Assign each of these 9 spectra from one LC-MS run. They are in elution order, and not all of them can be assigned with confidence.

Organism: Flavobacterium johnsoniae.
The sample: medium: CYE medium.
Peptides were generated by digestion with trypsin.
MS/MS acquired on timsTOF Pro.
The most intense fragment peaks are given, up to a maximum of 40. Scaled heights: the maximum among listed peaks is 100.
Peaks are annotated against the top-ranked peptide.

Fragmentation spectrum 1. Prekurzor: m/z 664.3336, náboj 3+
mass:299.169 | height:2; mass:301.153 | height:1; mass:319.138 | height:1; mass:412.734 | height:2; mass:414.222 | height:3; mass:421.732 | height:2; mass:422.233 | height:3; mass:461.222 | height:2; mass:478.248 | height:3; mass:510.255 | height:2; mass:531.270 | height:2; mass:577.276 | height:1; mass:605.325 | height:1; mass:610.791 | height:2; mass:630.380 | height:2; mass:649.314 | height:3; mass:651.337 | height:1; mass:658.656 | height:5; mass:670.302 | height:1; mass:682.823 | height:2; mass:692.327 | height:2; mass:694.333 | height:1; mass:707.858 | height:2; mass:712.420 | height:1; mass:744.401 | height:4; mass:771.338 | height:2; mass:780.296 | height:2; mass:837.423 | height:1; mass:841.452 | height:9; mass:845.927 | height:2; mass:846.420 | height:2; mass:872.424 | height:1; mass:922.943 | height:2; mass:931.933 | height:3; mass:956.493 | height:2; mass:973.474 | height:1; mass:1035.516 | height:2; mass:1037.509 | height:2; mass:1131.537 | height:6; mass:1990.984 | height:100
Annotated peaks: b(3) (301.153); parent-NH3^3 (658.656); b(6) (692.327); y(13)^2 (707.858); y(7) (744.401); y(15)-NH3^2 (837.423); y(8) (841.452); y(15)^2 (845.927); y(17)-H2O^2 (922.943); y(17)^2 (931.933); y(9) (956.493); b(9) (1035.516); parent (1990.984)
Top candidate: KGDYLDTNKN[+0.9840]PDVNLGAR, probability 85%
Theoretical neutral mass: 1989.9756 Da | Error: +1.7 ppm

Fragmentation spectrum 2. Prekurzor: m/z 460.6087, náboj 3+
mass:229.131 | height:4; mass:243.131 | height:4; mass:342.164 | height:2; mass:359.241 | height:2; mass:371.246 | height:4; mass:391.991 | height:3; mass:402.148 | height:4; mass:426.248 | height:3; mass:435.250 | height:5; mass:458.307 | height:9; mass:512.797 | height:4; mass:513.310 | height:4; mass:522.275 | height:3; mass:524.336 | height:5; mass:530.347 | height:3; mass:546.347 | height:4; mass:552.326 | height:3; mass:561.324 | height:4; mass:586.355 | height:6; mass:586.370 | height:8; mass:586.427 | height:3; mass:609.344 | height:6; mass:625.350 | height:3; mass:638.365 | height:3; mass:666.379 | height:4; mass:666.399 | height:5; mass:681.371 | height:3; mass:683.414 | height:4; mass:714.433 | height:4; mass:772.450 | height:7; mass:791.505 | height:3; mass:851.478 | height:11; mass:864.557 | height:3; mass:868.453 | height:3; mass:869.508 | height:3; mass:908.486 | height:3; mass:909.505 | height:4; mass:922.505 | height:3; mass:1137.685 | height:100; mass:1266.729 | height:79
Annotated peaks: y(2)-NH3 (229.131); b(2) (243.131); y(3) (359.241); b(8)^2 (426.248); y(4) (458.307); y(10)^2 (512.797); y(6) (586.370); y(12)-NH3^2 (625.350); b(6) (666.399); y(7) (714.433); b(8) (851.478); b(9) (922.505); y(11) (1137.685); y(12) (1266.729)
Top candidate: IELRPGQGAVIAR, probability 99%
Theoretical neutral mass: 1378.8045 Da | Error: -0.2 ppm | Specificity: one end was not made by the enzyme

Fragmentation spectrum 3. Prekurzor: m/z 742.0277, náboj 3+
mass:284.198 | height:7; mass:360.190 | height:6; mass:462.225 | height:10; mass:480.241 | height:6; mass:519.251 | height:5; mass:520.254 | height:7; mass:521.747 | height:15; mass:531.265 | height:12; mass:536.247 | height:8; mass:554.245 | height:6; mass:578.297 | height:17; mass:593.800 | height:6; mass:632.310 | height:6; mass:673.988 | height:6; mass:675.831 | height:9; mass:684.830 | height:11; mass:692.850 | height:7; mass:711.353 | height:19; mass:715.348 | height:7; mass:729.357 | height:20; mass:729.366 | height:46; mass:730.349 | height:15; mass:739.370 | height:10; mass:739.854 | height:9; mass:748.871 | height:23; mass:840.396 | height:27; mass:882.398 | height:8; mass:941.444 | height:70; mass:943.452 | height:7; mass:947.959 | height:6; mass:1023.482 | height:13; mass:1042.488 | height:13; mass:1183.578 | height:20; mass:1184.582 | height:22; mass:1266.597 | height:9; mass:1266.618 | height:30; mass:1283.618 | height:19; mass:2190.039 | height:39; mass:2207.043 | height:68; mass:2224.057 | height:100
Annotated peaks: b(3) (284.198); y(6) (531.265); y(7) (632.310); y(8)-H2O (711.353); y(8) (729.366); b(14)-NH3^2 (739.854); y(9)-NH3 (840.396); y(10)-NH3 (941.444); b(11) (1183.578); b(11) M+1 (1184.582); b(12) (1266.618)
Top candidate: GLIVHQGTDDFT[-18.0106]TQPTGNAGGR, probability 30% / GLIVHQGTDDFTT[-18.0106]QPTGNAGGR, probability 5%
These differ only in where the modification sits.

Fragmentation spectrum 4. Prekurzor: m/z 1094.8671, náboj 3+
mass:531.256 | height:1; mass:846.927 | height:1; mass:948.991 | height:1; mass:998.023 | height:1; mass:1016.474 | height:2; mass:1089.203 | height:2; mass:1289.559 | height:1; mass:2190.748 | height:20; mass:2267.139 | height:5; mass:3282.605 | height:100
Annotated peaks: b(15)-H2O^2 (846.927); y(10) (1016.474); parent-NH3^3 (1089.203); y(13) (1289.559); b(21) (2267.139); parent (3282.605)
Top candidate: AYLYDNKKPEAAAQFALVN[+0.9840]GTPGGTSSYGYK, probability 55%

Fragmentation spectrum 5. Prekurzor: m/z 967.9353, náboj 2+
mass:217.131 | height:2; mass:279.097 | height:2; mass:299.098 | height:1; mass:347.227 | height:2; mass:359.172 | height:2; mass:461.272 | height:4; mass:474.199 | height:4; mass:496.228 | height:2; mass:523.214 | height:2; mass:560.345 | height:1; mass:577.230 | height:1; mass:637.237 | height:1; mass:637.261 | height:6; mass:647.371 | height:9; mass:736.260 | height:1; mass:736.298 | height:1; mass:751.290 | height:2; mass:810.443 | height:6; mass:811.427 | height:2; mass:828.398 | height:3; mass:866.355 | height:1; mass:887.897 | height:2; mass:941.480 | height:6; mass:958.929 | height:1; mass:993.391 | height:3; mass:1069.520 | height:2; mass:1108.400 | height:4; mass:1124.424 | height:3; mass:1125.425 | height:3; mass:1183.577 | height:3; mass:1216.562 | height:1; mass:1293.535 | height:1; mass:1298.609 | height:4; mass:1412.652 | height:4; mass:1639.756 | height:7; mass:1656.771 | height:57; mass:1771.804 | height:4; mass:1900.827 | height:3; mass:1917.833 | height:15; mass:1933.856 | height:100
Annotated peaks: b(2) (279.097); y(3) (347.227); PFN internal (359.172); y(4) (461.272); DPFN internal (474.199); b(4) (523.214); y(5) (560.345); b(5) (637.261); y(6) (647.371); y(7) (810.443); y(8) (941.480); parent-H2O^2 (958.929); y(9) (1069.520); b(9)-NH3 (1108.400); b(9) (1125.425); y(10) (1183.577); y(11) (1298.609); y(12) (1412.652); y(14)-NH3 (1639.756); y(14) (1656.771); y(15) (1771.804)
Top candidate: YDPFNN[+0.9840]NQMYSVNSIK, probability 95%
Theoretical neutral mass: 1933.8516 Da | Error: +2.3 ppm

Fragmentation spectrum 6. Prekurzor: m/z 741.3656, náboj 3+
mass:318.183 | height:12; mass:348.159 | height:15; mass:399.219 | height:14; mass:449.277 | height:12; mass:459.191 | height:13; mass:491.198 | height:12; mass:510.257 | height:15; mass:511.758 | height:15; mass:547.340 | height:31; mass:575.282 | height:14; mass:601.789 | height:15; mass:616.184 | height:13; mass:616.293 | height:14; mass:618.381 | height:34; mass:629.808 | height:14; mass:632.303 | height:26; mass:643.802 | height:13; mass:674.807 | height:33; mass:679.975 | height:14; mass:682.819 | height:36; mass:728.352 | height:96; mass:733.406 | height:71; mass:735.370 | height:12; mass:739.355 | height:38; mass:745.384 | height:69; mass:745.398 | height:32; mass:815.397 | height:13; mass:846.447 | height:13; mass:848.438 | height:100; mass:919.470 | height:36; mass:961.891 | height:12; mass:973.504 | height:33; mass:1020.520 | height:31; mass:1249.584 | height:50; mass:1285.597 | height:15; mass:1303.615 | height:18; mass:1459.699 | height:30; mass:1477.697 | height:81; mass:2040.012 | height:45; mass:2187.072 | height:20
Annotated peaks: b(3) (348.159); y(5) (547.340); y(12)-NH3^2 (616.293); y(6) (618.381); b(7)-H2O (728.352); y(7) (733.406); parent-H2O^3 (735.370); y(16)-NH3^2 (815.397); y(8) (848.438); y(9) (919.470); y(10) (1020.520); b(12)-H2O (1285.597); b(12) (1303.615); y(14)-NH3 (1459.699)
Top candidate: FAEDLGILDNNTADDAVTTVK, probability 90%
Theoretical neutral mass: 2221.0750 Da | Error: -0.0 ppm | Specificity: one end was not made by the enzyme

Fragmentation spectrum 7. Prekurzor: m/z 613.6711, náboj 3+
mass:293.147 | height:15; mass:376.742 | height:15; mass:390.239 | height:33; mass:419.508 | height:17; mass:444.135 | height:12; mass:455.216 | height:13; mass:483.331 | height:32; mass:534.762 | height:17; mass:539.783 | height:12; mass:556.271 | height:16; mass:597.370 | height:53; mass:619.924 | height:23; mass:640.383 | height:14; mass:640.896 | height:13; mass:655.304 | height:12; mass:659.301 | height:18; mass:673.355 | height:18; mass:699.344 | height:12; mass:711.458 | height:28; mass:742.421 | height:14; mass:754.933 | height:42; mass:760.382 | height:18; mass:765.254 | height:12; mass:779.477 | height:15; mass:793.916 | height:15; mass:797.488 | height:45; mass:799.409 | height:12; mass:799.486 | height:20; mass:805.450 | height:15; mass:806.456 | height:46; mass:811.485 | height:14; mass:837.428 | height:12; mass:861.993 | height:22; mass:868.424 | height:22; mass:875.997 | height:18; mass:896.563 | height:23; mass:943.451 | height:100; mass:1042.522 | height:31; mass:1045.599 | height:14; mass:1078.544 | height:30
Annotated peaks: b(8)-H2O^2 (390.239); b(5) (483.331); y(10)-H2O^2 (556.271); b(6) (597.370); b(8)-H2O (779.477); b(8) (797.488); y(15)^2 (799.409); b(9) (896.563); y(8) (943.451); y(9) (1042.522)
Top candidate: KIGALNLSVN[+0.9840]GNFSYIK, probability 65% / KIGALNLSVNGN[+0.9840]FSYIK, probability 10%
These differ only in where the modification sits.

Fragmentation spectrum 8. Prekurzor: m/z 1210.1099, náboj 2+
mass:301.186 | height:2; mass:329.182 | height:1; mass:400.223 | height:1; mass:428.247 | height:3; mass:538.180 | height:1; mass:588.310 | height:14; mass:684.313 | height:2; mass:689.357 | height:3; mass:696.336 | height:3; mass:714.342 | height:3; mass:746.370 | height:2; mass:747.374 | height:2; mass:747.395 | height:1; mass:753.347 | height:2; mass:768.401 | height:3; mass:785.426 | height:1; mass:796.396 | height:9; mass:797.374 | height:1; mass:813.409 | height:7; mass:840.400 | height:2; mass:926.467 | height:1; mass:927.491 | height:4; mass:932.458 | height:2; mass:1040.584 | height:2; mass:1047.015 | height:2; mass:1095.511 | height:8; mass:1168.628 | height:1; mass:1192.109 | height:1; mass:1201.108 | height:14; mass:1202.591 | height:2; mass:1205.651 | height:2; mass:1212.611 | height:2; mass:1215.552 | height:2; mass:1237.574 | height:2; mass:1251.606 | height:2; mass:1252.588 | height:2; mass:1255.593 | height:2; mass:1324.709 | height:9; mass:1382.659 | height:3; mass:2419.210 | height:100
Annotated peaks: a(3) (301.186); b(3) (329.182); b(4) (428.247); y(5) (588.310); y(6) (689.357); b(8)-H2O (696.336); b(8) (714.342); y(7) (746.370); y(14)^2 (747.374); b(9)-NH3 (796.396); b(9) (813.409); y(9) (932.458); y(10) (1095.511); b(12) (1168.628); parent-H2O^2 (1201.108); y(12) (1251.606); b(14) (1324.709); parent (2419.210)
Top candidate: NTLVN[+0.9840]GGGVILEGVYADGTPNTTR, probability 85%
Theoretical neutral mass: 2418.2027 Da | Error: +1.1 ppm

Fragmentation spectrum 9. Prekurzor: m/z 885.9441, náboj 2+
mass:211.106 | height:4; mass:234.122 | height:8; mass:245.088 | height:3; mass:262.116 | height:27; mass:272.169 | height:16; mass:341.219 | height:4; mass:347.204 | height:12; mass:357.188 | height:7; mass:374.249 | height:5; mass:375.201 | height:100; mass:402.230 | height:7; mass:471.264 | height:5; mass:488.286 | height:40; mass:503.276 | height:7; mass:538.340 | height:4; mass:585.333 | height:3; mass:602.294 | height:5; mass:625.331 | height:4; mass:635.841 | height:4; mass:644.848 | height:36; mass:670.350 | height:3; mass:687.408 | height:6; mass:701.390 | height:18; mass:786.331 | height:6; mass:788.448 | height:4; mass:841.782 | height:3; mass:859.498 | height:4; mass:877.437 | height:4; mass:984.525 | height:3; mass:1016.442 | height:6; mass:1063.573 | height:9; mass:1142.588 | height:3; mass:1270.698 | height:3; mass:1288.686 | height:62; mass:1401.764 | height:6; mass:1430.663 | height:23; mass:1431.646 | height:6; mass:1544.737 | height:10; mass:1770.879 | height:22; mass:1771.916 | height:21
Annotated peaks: b(2)-NH3 (211.106); y(2) (272.169); b(3) (341.219); y(7) (786.331); parent-NH3^2 (877.437); y(9) (1016.442); y(13) (1430.663); parent (1770.879)
Top candidate: LNIPVFAMVDT[-18.0106]NSDPR, probability 10% / LNIPVFAMVDTNS[-18.0106]DPR, probability 10% / LNIPVFAMVD[-18.0106]TNSDPR, probability 5% / LNIPVFAMVDTNSD[-18.0106]PR, probability 5%
These differ only in where the modification sits.